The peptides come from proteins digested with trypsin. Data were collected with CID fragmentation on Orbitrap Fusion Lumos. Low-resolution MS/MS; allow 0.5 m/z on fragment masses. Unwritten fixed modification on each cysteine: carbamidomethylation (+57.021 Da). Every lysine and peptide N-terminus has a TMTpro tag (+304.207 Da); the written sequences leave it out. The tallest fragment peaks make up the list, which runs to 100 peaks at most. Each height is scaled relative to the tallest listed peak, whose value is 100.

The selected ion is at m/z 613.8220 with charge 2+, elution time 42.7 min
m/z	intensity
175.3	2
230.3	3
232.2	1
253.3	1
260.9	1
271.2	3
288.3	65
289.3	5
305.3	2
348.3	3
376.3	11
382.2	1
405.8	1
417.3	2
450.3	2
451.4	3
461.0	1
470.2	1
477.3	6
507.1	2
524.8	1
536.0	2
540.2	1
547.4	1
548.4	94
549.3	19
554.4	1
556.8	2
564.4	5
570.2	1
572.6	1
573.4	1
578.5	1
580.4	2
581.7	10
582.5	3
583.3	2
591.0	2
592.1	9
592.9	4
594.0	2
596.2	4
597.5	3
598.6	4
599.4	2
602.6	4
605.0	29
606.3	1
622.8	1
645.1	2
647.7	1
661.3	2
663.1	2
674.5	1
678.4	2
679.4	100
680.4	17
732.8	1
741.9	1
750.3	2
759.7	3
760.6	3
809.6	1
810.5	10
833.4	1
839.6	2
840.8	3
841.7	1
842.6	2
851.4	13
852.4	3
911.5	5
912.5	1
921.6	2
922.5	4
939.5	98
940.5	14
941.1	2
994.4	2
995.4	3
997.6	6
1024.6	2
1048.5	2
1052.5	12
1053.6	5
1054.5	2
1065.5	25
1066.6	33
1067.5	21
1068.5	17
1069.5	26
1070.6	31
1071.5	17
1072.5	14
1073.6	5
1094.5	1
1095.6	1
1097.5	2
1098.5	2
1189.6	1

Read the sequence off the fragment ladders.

Precursor: m/z 613.8220; charge: 2+; neutral mass: 1225.629 Da.

y ions in order from the C-terminus, measured from water plus a proton (19.018):
y1 175.3: +156.3 = R
y2 288.3: +113.0 = L/I
y4 548.4: +260.1 = maybe E + M, or F + L/I, or L/I + M(+15.99), or P + Y; order not shown
y6 750.3: +201.9 = maybe A + M, or D + S, or T + T; order not shown
y7 851.4: +101.1 = T
From the last y ion up to MH+: 375.2 = A with the terminal +304.21

b ions: N-terminus first, starting mass one proton (1.007):
b1 376.3: +375.3 = A with the terminal +304.21
b2 477.3: +101.0 = T
b3 564.4: +87.1 = S
b4 679.4: +115.0 = D
b5 810.5: +131.1 = M
b6 939.5: +129.0 = E
b7 1052.5: +113.0 = L/I
From the last b ion to the whole peptide (MH+ - H2O): 156.1 = R

Result: ATSDMELR, 1225.630 Da (calculated). The ladders do not distinguish L from I.

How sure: very high, 99%
Peak annotations:
ion	m/z
y1	175.3
y2-NH3	271.2
y2	288.3
a1	348.3
b1	376.3
b2	477.3
y4	548.4
y4 13C	549.3
b3	564.4
precursor-H2O 2+	605.0
b4-H2O	661.3
b4	679.4
b4 13C	680.4
y6	750.3
b5	810.5
y7	851.4
y7 13C	852.4
a6	911.5
b6-NH3	922.5
b6	939.5
b6 13C	940.5
b7	1052.5
b7 13C	1053.6